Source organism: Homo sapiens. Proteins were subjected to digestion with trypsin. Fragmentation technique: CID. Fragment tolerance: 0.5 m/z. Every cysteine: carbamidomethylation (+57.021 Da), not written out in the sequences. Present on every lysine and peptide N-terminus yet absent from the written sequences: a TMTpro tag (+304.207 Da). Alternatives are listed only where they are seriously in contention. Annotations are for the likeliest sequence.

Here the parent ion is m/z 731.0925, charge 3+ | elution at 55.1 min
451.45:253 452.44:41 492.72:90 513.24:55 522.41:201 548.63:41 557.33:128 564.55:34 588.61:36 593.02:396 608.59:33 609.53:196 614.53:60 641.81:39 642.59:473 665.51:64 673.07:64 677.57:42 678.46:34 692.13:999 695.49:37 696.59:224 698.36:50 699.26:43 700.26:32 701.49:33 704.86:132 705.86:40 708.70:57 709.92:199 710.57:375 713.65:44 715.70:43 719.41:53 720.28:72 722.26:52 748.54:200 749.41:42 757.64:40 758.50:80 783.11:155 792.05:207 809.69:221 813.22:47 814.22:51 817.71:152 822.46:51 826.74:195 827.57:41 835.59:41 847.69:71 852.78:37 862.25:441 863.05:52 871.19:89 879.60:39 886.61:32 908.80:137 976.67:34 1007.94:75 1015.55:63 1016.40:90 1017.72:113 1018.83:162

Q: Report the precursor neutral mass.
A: 2190.256 Da, from (m/z − 1.00728) × 3.

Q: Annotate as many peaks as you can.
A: y1 at 451.45, y2 at 522.41, y3 at 609.53, y4 at 696.59, y5 at 809.69, y6 at 908.80, y9^2 at 608.59, y10^2 at 673.07, b5 at 847.69, b6 at 976.67, b7^2 at 557.33, b8^2 at 593.02, b9^2 at 642.59, b10^2 at 692.13, b11^2 at 748.54, b12^2 at 792.05, b13^2 at 835.59, b14^2 at 871.19, b12-18^2 at 783.11, b13-18^2 at 826.74, b14-18^2 at 862.25, y1 M+1 at 452.44

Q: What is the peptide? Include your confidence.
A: {"ILNSDEHAVVISSAK": 0.99}